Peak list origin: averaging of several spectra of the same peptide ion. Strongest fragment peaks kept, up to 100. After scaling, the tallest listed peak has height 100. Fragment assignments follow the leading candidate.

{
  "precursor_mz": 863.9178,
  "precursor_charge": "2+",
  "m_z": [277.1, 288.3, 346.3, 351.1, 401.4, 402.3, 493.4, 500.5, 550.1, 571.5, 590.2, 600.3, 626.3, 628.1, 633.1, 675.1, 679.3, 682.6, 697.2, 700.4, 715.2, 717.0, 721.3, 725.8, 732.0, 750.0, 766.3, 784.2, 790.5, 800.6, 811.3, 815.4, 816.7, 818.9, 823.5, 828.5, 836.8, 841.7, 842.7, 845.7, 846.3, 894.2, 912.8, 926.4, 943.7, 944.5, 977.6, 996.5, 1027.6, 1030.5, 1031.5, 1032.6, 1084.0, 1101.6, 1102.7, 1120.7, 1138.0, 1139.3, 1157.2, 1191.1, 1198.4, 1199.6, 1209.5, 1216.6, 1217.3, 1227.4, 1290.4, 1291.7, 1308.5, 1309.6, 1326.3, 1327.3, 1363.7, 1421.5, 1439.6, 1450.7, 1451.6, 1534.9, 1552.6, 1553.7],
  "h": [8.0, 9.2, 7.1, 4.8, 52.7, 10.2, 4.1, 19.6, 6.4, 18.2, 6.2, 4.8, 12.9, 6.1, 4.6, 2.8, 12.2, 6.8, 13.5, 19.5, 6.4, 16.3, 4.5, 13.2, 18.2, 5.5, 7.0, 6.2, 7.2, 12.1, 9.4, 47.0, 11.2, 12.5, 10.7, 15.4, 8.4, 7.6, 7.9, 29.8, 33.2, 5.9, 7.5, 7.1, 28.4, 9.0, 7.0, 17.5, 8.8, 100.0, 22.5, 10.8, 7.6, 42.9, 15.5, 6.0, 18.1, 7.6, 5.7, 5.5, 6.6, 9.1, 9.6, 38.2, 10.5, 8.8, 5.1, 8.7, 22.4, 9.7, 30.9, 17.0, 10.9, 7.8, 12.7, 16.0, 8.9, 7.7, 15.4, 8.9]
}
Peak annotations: 288.3 is y2, 401.4 is y3, 500.5 is y4, 571.5 is y5, 700.4 is y6, 815.4 is y7, 943.7 is y8, 1030.5 is y9, 1101.6 is y10, 1216.6 is y11, 1363.7 is y12, 1450.7 is y13, 725.8 is y13^2+, 790.5 is y14^2+, 277.1 is b2, 626.3 is b5, 697.2 is b6, 784.2 is b7, 1027.6 is b9, 1227.4 is b11, 1326.3 is b12, 1439.6 is b13, 1552.6 is b14, 926.4 is y8-NH3, 717.0 is y13-H2O^2+, 346.3 is b3-H2O, 679.3 is b6-H2O, 766.3 is b7-H2O, 894.2 is b8-H2O, 1139.3 is b10-NH3, 1209.5 is b11-H2O, 1308.5 is b12-H2O, 1421.5 is b13-H2O, 402.3 is y3 isotope, 1031.5 is y9 isotope, 1102.7 is y10 isotope, 1309.6 is b12-H2O isotope, 1327.3 is b12 isotope, 1451.6 is y13 isotope, 1553.7 is b14 isotope
ID: FESFDASQDEAVLLR (0.99)
Mods: none; Elemental formula: C76H115N19O27; Cleavages seen: 14 of 14; Protein: Uncharacterized protein C211.03 (SPBC211.03c, Q9P7R8); Protein positions: 162-176; Taxon: Schizosaccharomyces pombe

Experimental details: Sample species: Schizosaccharomyces pombe. Dissociation method: CID. Fragments were measured at unit resolution, so match them within 0.5 m/z.